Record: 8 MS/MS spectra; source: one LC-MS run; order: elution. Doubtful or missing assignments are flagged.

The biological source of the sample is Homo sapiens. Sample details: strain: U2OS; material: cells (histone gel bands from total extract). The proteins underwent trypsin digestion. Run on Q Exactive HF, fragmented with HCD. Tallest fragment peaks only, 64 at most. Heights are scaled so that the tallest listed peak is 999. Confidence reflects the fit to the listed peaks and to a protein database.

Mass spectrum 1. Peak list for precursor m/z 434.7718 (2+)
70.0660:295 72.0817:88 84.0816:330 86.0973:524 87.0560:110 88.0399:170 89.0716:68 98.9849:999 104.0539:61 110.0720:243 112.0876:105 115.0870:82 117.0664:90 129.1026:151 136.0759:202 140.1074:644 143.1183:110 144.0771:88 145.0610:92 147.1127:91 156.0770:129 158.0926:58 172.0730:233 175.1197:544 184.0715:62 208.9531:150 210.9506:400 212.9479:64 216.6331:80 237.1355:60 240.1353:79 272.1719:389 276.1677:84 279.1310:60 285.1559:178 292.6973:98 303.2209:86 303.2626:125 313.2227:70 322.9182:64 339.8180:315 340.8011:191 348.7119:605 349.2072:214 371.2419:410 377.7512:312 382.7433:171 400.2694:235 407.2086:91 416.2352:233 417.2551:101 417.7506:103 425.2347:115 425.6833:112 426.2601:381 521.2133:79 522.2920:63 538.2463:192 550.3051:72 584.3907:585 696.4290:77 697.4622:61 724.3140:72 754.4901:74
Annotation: P immonium 70.0660; K-NH3 immonium 84.0816; L/I immonium 86.0973; a1+ 87.0560; R-NH3 immonium 112.0876; a2+ 144.0771; y1-NH3+ 158.0926; b2+ 172.0730; y1+ 175.1197; y2+ 272.1719; b3+ 285.1559; y4++ 292.6973; y6++ 377.7512; y3+ 400.2694; p-NH3++ 426.2601; y4+ 584.3907; y5+ 697.4622; y6+ 754.4901
Hits:
* NGIK[Propionyl]KPR (90%)
PTMs: propionylation on K4 | Error: +0.0 ppm | Intensity explained: 37% | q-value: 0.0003 | Measured neutral mass: 867.529 Da

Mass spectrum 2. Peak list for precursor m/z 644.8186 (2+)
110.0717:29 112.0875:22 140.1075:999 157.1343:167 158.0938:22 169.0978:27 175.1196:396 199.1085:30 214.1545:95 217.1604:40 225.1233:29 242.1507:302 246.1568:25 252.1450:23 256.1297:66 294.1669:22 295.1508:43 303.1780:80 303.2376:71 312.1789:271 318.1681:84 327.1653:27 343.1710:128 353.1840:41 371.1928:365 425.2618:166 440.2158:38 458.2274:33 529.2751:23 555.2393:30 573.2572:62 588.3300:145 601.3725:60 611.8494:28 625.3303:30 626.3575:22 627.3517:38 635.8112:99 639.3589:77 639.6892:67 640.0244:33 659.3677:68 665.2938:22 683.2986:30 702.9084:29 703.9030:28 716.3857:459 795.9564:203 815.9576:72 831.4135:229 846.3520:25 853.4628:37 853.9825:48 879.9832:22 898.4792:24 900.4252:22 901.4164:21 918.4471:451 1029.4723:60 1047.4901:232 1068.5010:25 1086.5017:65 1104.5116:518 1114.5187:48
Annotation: H immonium 110.0717; R-NH3 immonium 112.0875; a1+ 157.1343; y1-NH3+ 158.0938; y1+ 175.1196; a2+ 214.1545; b2-NH3+ 225.1233; b2+ 242.1507; y2-H2O+ 294.1669; y2-NH3+ 295.1508; y2+ 312.1789; b3-H2O+ 353.1840; b3+ 371.1928; y3+ 425.2618; b4-H2O+ 440.2158; b4+ 458.2274; b5-H2O+ 555.2393; b5+ 573.2572; y4+ 588.3300; p-H2O++ 635.8112; y5+ 659.3677; b7-H2O+ 683.2986; y6+ 716.3857; y7+ 831.4135; y8-NH3+ 901.4164; y8+ 918.4471; y9-H2O+ 1029.4723; y9+ 1047.4901; y10-H2O+ 1086.5017; y10+ 1104.5116; b10+ 1114.5187
Hits:
* K[Propionyl]GESDGAYIHR (60%)
* [Propionyl]-KGESDGAYIHR (25%)
Localization is not certain.
Measured neutral mass: 1287.623 Da

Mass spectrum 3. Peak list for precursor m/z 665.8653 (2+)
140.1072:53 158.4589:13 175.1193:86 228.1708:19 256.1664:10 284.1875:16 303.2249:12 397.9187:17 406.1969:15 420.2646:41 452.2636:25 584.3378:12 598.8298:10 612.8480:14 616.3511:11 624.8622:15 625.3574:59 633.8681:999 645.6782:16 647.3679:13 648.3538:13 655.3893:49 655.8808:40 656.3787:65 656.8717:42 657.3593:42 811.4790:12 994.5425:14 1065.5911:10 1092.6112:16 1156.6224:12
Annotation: y1+ 175.1193; a2+ 228.1708; b2+ 256.1664; y7-CH4SO++ 420.2646; y7++ 452.2636; p-CH4SO++ 633.8681; y5+ 648.3538; p-H2O++ 656.8717; p-NH3++ 657.3593; b10+ 1156.6224
Hits:
* K[Propionyl]AGDRVM[Oxidation]VLNR (35%)
Measured neutral mass: 1329.716 Da

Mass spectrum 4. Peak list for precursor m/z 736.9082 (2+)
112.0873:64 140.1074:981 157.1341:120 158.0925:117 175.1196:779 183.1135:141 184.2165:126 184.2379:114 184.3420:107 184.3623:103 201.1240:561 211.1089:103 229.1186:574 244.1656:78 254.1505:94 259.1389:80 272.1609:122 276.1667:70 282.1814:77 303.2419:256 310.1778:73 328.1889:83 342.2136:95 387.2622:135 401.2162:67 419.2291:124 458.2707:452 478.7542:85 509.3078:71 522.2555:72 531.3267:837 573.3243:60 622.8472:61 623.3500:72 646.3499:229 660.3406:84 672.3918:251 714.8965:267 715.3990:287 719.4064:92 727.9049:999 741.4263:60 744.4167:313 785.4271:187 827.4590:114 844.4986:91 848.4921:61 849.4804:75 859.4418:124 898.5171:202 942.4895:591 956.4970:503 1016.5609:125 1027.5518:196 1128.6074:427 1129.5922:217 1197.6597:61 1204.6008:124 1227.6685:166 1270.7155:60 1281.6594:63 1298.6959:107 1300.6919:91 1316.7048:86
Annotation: R-NH3 immonium 112.0873; y1-NH3+ 158.0925; y1+ 175.1196; a2+ 201.1240; b2-H2O+ 211.1089; b2+ 229.1186; y2-NH3+ 259.1389; y2+ 276.1667; b3-H2O+ 310.1778; b3+ 328.1889; y7++ 458.2707; y4+ 531.3267; y9++ 573.3243; y10++ 622.8472; y10++ isotope 623.3500; y5+ 646.3499; y11++ 672.3918; p-H2O++ 727.9049; y6-NH3+ 785.4271; b7+ 827.4590; y7-NH3+ 898.5171; b8+ 942.4895; y8-NH3+ 1027.5518; y9-NH3+ 1128.6074; b10+ 1197.6597; y10-NH3+ 1227.6685; b11-NH3+ 1281.6594; b11+ 1298.6959
Hits:
* EVVTEIRDK[Propionyl]ATR (90%)
PTMs: propionylation on K9 | Error: +1.6 ppm | Intensity explained: 57% | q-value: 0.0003 | Measured neutral mass: 1471.802 Da

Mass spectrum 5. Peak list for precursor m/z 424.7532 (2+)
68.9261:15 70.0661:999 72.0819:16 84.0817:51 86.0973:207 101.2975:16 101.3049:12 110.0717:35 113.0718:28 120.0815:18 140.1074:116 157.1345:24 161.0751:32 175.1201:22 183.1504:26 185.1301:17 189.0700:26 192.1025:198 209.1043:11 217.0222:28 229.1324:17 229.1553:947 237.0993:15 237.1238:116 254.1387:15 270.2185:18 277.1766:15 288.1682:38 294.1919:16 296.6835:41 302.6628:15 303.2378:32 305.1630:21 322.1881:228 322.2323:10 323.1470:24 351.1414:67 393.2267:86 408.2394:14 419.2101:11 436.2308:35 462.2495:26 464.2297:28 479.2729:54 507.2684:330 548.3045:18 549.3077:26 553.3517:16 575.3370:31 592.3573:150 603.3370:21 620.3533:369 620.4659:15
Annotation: P immonium 70.0661; L/I immonium 86.0973; H immonium 110.0717; a1+ 157.1345; int. HA 209.1043; y2+ 229.1553; b4++ 254.1387; a2+ 294.1919; b2-NH3+ 305.1630; b2+ 322.1881; int. HAN 323.1470; b3+ 393.2267; int. HANI 436.2308; a4+ 479.2729; b4+ 507.2684; a5+ 592.3573; b5+ 620.3533
Hits:
* K[Propionyl]HANIPL (80%)
Measured neutral mass: 847.492 Da

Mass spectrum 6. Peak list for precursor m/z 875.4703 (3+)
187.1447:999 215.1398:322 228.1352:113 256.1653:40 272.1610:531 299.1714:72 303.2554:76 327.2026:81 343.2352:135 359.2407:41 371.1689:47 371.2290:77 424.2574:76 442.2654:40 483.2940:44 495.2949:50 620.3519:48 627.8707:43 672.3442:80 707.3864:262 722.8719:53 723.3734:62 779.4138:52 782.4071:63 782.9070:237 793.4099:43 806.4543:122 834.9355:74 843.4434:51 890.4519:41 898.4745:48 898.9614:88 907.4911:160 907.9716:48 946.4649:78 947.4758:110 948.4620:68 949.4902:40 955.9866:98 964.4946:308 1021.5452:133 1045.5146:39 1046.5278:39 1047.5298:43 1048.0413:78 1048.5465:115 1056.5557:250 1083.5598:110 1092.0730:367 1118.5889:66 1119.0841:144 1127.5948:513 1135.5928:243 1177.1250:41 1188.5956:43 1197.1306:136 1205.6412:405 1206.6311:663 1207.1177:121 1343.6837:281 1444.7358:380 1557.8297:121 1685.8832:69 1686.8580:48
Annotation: a2+ 187.1447; b2+ 215.1398; int. GVA 228.1352; int. AK[Propionyl] 256.1653; b3+ 272.1610; int. K[Propionyl]N 299.1714; int. AAK[Propionyl] 327.2026; a4+ 343.2352; y2+ 359.2407; int. NQQ 371.1689; b4+ 371.2290; b5-H2O+ 424.2574; b5+ 442.2654; b6-H2O+ 495.2949; y4+ 620.3519; y11++ 672.3442; y5+ 707.3864; y12++ 722.8719; y12++ isotope 723.3734; y13++ 779.4138; y6+ 806.4543; y14-NH3++ 834.9355; y14++ 843.4434; y15-H2O++ 898.4745; y15-NH3++ 898.9614; y7+ 907.4911; y16-NH3++ 955.9866; y16++ 964.4946; y8+ 1021.5452; y17-NH3++ 1048.0413; y17-NH3++ isotope 1048.5465; y17++ 1056.5557; y18-NH3++ 1083.5598; y18++ 1092.0730; y19-H2O++ 1118.5889; y19-NH3++ 1119.0841; y19++ 1127.5948; y9+ 1135.5928; y20++ 1177.1250; y21-NH3++ 1197.1306; y21++ 1205.6412; y10+ 1206.6311; y11+ 1343.6837; y12+ 1444.7358; y13+ 1557.8297; y14+ 1685.8832
Hits:
* TIGVAAK[Propionyl]NQQITHANNTVSNFK[Propionyl]R (90%)
PTMs: propionylation on K7 and propionylation on K22 | Error: +2.3 ppm | Intensity explained: 87% | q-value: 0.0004 | Measured neutral mass: 2623.389 Da

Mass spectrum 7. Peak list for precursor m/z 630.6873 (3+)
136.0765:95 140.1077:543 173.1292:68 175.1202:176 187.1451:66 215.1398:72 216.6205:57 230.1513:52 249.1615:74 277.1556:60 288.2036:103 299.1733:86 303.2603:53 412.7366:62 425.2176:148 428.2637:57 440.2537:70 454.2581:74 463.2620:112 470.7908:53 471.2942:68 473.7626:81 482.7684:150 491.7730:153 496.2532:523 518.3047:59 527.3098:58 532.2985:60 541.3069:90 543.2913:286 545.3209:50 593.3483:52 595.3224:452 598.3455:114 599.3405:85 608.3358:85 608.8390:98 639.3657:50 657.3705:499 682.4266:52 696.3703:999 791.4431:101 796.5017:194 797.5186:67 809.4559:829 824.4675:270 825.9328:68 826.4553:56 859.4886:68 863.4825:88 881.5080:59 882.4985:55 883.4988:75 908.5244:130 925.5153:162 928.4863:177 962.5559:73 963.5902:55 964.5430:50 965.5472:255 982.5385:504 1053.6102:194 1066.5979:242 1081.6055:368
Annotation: Y immonium 136.0765; y1+ 175.1202; int. LT-CO 187.1451; int. LT 215.1398; b7++ 412.7366; y3+ 425.2176; b4+ 428.2637; int. PK[Propionyl]TG 440.2537; b8-H2O++ 454.2581; b8++ 463.2620; b9-H2O++ 482.7684; b9++ 491.7730; y4+ 496.2532; b10-H2O++ 532.2985; b10++ 541.3069; b5+ 543.2913; y5+ 595.3224; b12-H2O++ 639.3657; y6+ 696.3703; y7-H2O+ 791.4431; y7+ 809.4559; b7+ 824.4675; y15++ 859.4886; y8+ 908.5244; b8+ 925.5153; y9+ 965.5472; b9+ 982.5385; a10+ 1053.6102; y10+ 1066.5979; b10+ 1081.6055
Hits:
* ATVRDPK[Propionyl]TGVLTVASYR (90%)
PTMs: propionylation on K7 | Error: +1.6 ppm | Intensity explained: 66% | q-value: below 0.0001 | Measured neutral mass: 1889.040 Da

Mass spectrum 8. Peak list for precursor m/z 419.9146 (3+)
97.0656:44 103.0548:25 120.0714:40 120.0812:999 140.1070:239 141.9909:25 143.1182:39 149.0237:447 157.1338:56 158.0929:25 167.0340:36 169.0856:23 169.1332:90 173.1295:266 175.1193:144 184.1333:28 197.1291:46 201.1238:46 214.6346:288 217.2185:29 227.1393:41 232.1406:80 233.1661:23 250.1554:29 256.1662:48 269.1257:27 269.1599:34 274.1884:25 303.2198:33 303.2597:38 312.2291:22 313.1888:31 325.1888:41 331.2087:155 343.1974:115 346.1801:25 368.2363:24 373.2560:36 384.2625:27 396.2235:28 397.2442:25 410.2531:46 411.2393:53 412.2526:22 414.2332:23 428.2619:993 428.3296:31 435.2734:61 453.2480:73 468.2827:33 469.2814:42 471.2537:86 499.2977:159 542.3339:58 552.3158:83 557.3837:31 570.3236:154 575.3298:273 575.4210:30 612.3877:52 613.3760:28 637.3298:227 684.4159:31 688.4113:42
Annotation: F immonium 120.0812; y1-NH3+ 158.0929; int. PV-CO 169.1332; y1+ 175.1193; int. PV 197.1291; y4++ 214.6346; y2+ 232.1406; int. AK[Propionyl] 256.1662; int. K[Propionyl]AG 313.1888; b3-H2O+ 325.1888; y3+ 331.2087; b3+ 343.1974; b4-H2O+ 396.2235; y4-H2O+ 410.2531; y4-NH3+ 411.2393; int. K[Propionyl]AGV 412.2526; b4+ 414.2332; y4+ 428.2619; b5-H2O+ 453.2480; b5+ 471.2537; b6-H2O+ 552.3158; b6+ 570.3236; y5+ 575.3298; y6+ 688.4113
Hits:
* SAK[Propionyl]AGVIFPVGR (90%)
PTMs: propionylation on K3 | Error: -1.7 ppm | Intensity explained: 61% | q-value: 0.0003 | Measured neutral mass: 1256.722 Da